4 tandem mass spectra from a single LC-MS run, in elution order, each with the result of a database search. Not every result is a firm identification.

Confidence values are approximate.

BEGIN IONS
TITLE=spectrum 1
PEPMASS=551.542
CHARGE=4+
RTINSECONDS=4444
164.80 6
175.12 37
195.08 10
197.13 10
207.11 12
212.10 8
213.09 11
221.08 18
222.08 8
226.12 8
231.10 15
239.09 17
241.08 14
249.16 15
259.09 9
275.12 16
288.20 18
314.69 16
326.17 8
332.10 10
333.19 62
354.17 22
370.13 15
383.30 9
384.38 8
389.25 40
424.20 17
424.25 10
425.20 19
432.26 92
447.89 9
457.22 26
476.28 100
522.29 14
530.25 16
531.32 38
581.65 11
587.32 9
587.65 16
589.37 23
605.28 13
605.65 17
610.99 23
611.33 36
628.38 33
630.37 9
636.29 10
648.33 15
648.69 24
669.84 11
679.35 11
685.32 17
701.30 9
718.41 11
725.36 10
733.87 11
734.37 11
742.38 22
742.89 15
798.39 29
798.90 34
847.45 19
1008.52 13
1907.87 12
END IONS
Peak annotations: 476.28: y4, 389.25: y3, 175.12: y1, 611.33: y15+++ isotope, 798.39: b13-H2O++, 648.69: y16+++, 610.99: y15+++, 589.37: y5, 354.17: b3-H2O, 425.20: b4-H2O, 288.20: y2, 231.10: a2, 241.08: b2-H2O, 718.41: y6, 734.37: b12-H2O++ isotope, 733.87: b12-H2O++, 669.84: b11-NH3++, 259.09: b2
What it could be:
1) EELAYLKKNHEEEISTLR with an M+1 precursor, 0.95
Protein's organism: Homo sapiens
Stretches of unproven order: A4-E12

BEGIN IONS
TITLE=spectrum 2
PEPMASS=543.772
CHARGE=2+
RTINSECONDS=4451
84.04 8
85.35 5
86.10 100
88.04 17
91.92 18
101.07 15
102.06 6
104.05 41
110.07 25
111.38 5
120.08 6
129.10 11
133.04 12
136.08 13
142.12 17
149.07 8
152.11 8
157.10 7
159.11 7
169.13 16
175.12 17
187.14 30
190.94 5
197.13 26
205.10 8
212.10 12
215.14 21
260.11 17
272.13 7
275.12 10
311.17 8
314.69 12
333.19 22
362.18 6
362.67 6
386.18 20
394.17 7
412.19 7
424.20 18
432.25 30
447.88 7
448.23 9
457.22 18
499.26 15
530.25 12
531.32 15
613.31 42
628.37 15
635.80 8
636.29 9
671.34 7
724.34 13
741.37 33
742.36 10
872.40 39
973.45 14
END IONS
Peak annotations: 86.10: immonium L/I, 613.31: y5, 104.05: immonium M, 872.40: y7, 741.37: y6, 187.14: a2, 197.13: b2-H2O, 215.14: b2, 386.18: y3, 260.11: internal-MQ, 175.12: y1, 499.26: y4, 101.07: immonium Q, 973.45: y8, 724.34: y6-NH3, 84.04: immonium Q-NH3, 272.13: y2, 362.18: y6-H2O++, 362.67: y6-NH3++
What it could be:
1) LTMQNLND(-18.01)R, 0.75
2) ITMQNLND(-18.01)R, 0.15
The I/L forms fit the peaks equally well.

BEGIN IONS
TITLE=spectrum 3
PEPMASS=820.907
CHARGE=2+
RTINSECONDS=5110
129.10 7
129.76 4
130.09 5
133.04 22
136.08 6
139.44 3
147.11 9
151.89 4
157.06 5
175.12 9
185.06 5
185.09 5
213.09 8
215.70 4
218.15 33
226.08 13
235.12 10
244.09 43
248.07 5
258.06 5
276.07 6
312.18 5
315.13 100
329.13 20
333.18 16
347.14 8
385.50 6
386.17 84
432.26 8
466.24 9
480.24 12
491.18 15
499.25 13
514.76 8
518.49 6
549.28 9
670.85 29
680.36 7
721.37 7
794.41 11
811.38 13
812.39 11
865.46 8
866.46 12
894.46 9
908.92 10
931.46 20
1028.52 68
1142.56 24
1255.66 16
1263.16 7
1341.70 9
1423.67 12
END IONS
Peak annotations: 315.13: b3, 386.17: b4, 1028.52: y9, 244.09: b2, 218.15: y2, 1142.56: y10, 931.46: y8, 333.18: y3, 1255.66: y11, 226.08: b2-H2O, 499.25: b5, 1423.67: b13, 480.24: y4, 812.39: precursor-NH3++, 794.41: y7, 235.12: internal-PH, 147.11: y1, 549.28: internal-PHNTV, 466.24: y8++, 514.76: y9++, 129.10: y1-H2O, 680.36: y6, 130.09: y1-NH3
What it could be:
1) (+27.99)-SQAALNPHNTVFDAK, 0.90
Stretches of unproven order: S1-Q2, T10-V11

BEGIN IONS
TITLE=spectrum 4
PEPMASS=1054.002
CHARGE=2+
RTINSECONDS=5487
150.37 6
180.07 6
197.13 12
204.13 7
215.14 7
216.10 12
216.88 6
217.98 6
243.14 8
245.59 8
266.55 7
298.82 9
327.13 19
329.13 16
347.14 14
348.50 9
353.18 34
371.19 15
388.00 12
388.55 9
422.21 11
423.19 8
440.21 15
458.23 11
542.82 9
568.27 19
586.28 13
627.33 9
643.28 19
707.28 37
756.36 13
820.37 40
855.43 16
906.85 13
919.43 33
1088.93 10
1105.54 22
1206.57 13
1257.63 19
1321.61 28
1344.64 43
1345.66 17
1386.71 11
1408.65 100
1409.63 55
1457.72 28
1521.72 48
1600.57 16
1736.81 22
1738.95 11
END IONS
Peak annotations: 1408.65: y13, 1521.72: y14, 1344.64: y13-CH4SO, 820.37: y7, 707.28: y6, 353.18: b3-H2O, 919.43: y8, 1457.72: y14-CH4SO, 1321.61: y12, 1736.81: y16, 1105.54: y10, 643.28: y6-CH4SO, 568.27: b5-H2O, 440.21: b4-H2O, 371.19: b3, 586.28: b5, 756.36: y7-CH4SO, 1206.57: y11, 216.10: internal-QS, 458.23: b4, 243.14: b2, 215.14: a2
What it could be:
1) ELQSQISDTSVVLSM(+15.99)D(-18.01)NSR, 0.55
2) ELQSQISDTSVVLS(-18.01)M(+15.99)DNSR, 0.15
3) ELQSQISDTSVVLSM(+15.99)DNS(-18.01)R, 0.15
Same sequence; the site is what is uncertain.

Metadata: The sample material stems from Homo sapiens. The peptides result from digestion with trypsin. Fragmentation: HCD; instrument: Q Exactive.